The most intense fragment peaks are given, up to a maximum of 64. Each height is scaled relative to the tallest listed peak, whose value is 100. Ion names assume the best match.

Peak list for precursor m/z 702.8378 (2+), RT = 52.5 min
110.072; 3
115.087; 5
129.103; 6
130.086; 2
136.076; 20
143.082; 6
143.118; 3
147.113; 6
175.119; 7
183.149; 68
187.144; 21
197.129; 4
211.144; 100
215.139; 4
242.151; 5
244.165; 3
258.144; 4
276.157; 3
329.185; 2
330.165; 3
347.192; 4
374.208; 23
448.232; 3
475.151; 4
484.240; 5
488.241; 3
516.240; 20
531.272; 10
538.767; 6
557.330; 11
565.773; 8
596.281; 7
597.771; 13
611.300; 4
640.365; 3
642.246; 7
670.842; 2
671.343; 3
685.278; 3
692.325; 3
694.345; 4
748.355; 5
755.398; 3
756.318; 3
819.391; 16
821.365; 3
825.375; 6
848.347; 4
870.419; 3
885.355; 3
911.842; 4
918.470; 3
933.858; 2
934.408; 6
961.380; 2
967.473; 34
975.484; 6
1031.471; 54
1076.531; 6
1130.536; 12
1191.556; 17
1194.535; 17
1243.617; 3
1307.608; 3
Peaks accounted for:
m/z 129.103: y1-H2O
m/z 130.086: y1-NH3
m/z 136.076: Imm-Y
m/z 147.113: y1
m/z 183.149: a2
m/z 211.144: b2
m/z 258.144: y2-H2O
m/z 276.157: y2
m/z 329.185: y3-H2O
m/z 330.165: y3-NH3
m/z 347.192: y3
m/z 374.208: b3
m/z 475.151: PDDM[+15.9949] internal
m/z 484.240: y9-CH4SO^2+
m/z 516.240: y9^2+
m/z 557.330: y5
m/z 565.773: y10-CH4SO^2+
m/z 597.771: y10^2+
m/z 640.365: y6-CH4SO
m/z 670.842: p-CH4SO^2+
m/z 671.343: p-CH4SO^2+ M+1
m/z 755.398: y7-CH4SO
m/z 819.391: y7
m/z 848.347: b7
m/z 870.419: y8-CH4SO
m/z 967.473: y9-CH4SO
m/z 1031.471: y9
m/z 1130.536: y10-CH4SO
m/z 1194.535: y10
m/z 1243.617: y11-CH4SO
m/z 1307.608: y11
Best candidate: PLYPDDM[+15.9949]PLAEK
Confidence: very high
Also possible: none close
PTMs: oxidation on M7
Precursor mass error: -2.3 ppm
Bonds covered: 8 of 11
Precursor neutral mass: 1403.661 Da
Stretches of unproven order: P4-D5, D6-M7, P8-L9

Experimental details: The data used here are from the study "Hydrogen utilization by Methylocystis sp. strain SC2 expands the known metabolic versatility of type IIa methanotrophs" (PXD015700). This sample is of Methylocystis hydrogenophila origin. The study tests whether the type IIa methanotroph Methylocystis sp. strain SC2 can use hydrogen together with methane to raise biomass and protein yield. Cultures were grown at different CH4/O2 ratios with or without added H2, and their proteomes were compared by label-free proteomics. Cell pellets lysed by sonication in 2% sodium deoxycholate with TCEP at 95 °C, alkylated with iodoacetamide, digested with LysC and trypsin, SDC removed with TFA, C18 desalted; label-free LC-MS/MS on Q Exactive. Digestion was done with trypsin. Mass spectrometer: Q Exactive.